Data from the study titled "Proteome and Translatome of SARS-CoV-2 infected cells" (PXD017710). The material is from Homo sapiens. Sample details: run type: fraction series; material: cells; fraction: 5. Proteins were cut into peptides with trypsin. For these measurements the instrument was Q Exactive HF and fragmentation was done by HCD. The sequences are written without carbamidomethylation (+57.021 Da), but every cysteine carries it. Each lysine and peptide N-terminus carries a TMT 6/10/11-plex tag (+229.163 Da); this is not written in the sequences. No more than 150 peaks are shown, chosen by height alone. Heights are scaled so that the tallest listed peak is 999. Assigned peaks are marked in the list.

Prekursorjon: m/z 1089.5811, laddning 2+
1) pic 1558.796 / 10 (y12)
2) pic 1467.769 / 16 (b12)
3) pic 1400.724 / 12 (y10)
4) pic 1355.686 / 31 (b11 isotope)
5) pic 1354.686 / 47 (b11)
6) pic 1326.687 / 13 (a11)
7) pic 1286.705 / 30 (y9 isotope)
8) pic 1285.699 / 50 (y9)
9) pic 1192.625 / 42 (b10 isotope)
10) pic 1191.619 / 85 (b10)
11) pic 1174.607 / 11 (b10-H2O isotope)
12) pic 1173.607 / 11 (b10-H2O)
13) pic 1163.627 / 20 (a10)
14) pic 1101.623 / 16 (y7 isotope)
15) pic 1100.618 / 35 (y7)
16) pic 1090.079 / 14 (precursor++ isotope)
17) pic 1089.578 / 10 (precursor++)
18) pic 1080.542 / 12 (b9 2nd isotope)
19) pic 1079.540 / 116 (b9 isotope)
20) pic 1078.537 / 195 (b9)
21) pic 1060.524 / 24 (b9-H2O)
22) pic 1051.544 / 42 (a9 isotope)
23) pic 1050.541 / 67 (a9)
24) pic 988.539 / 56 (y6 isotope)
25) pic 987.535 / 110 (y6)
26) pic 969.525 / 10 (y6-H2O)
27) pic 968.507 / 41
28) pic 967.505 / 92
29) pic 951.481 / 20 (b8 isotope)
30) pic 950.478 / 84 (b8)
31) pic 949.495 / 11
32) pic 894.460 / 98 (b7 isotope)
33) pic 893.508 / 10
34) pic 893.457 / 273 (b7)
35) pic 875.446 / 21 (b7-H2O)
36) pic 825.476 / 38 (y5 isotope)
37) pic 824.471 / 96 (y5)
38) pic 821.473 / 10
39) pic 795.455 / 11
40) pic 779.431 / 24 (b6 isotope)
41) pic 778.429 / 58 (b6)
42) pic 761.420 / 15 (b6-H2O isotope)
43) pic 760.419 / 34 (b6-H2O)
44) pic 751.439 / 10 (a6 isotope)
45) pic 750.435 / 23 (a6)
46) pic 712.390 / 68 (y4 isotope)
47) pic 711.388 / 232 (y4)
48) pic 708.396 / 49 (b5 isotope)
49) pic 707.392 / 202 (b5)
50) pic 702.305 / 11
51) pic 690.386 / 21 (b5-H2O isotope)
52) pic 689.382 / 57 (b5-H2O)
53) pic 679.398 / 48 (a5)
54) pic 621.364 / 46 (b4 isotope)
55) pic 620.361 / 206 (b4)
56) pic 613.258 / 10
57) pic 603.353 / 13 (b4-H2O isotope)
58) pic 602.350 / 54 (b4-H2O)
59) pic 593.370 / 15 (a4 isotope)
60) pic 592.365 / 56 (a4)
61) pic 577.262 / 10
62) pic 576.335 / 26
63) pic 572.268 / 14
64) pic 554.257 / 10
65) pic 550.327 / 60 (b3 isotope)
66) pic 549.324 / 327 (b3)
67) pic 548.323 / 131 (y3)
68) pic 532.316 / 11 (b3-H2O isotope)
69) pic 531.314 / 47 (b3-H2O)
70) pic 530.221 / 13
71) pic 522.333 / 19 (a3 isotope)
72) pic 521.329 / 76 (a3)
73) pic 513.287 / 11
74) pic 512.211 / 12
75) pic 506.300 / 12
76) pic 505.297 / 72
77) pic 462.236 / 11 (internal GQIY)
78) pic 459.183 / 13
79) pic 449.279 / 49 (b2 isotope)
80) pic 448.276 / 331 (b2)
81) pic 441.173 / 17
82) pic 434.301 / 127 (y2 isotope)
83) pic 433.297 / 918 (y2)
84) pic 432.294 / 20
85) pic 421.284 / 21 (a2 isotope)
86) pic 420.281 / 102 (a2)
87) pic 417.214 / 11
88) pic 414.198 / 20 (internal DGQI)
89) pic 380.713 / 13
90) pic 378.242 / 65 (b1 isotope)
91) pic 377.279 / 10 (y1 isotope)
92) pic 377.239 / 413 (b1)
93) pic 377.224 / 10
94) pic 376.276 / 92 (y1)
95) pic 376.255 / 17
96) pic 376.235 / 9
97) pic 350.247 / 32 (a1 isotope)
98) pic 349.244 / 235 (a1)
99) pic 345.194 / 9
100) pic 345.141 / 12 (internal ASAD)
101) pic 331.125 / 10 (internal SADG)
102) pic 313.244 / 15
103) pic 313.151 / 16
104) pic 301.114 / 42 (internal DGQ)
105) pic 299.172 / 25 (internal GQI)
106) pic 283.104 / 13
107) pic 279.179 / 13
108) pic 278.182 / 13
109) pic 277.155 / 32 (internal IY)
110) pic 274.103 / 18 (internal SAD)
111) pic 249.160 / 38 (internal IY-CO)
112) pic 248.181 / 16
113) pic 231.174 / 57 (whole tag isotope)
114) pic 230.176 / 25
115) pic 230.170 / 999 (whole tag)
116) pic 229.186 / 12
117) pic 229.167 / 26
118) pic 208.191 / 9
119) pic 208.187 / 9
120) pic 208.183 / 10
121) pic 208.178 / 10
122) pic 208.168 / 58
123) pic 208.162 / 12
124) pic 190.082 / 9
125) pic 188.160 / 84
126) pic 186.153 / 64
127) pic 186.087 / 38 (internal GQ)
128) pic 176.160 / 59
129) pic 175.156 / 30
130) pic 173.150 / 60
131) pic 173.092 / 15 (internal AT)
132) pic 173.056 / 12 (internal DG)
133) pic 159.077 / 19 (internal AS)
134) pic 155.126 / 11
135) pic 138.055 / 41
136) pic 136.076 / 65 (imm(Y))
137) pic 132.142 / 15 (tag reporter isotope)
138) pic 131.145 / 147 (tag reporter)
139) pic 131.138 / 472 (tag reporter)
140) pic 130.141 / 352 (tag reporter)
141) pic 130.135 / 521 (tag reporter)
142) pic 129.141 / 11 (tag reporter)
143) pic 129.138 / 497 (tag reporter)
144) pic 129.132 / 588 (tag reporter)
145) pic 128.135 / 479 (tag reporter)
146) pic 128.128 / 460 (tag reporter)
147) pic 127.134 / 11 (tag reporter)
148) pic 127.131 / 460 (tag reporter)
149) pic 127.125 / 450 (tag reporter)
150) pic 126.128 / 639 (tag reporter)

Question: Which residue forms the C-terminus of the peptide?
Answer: It is lysine (K).

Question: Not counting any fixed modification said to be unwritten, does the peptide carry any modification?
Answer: No reportable modification.

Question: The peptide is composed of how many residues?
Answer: It has 16 residues.

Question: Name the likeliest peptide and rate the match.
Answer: FATASADGQIYIYDGK - 0.99

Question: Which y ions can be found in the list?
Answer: y1, y2, y3, y4, y5, y6, y7, y9, y10 and y12.

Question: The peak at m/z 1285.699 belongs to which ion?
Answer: m/z 1285.699 is assigned as y9, that is, the last 9 residues (GQIYIYDGK), charge 1+.

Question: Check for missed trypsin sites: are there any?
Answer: It has none.